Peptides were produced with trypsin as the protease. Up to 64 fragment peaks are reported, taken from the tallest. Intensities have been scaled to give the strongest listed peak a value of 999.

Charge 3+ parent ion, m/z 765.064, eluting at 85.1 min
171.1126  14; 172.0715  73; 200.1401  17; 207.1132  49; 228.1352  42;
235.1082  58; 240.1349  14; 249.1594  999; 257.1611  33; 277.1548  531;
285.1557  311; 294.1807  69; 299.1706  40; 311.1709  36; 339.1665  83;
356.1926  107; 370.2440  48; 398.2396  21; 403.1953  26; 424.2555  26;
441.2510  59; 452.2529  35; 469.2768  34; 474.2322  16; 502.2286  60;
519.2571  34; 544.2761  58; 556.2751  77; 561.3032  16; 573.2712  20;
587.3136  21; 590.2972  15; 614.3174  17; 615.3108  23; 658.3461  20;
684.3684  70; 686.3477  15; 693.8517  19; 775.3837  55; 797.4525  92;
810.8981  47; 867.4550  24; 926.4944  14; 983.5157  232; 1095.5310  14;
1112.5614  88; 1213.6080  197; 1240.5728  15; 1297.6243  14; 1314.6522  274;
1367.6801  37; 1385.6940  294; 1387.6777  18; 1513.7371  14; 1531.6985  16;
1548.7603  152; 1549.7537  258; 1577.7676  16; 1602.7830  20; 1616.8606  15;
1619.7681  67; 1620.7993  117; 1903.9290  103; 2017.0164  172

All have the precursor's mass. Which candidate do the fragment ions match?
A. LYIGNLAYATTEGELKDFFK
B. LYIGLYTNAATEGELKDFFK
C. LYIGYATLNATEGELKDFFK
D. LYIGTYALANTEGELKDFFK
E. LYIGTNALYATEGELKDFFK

Answer A: LYIGNLAYATTEGELKDFFK. Ion matches (b and y): 17 for A, 13 for B, 13 for C, 13 for D and 13 for E.

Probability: 99%
Assignments: y2 294.1807; y3 441.2510; y4 556.2751; y5 684.3684; y6 797.4525; y7 926.4944; y8 983.5157; y9 1112.5614; y10 1213.6080; y11 1314.6522; y12 1385.6940; y13 1548.7603; y17 1903.9290; y18 2017.0164; b2 277.1548; b5 561.3032; b13 1367.6801; y9-NH3 1095.5310; y11-NH3 1297.6243; y14-NH3 1602.7830; b5-NH3 544.2761; a2 249.1594; internal IG 171.1126; internal GN 172.0715; internal NL-CO 200.1401; internal AY-CO 207.1132; internal NL 228.1352; internal AY 235.1082; internal IGN 285.1557; internal NLA 299.1706; internal GNLA 356.1926; internal IGNL 398.2396; y13 isotope 1549.7537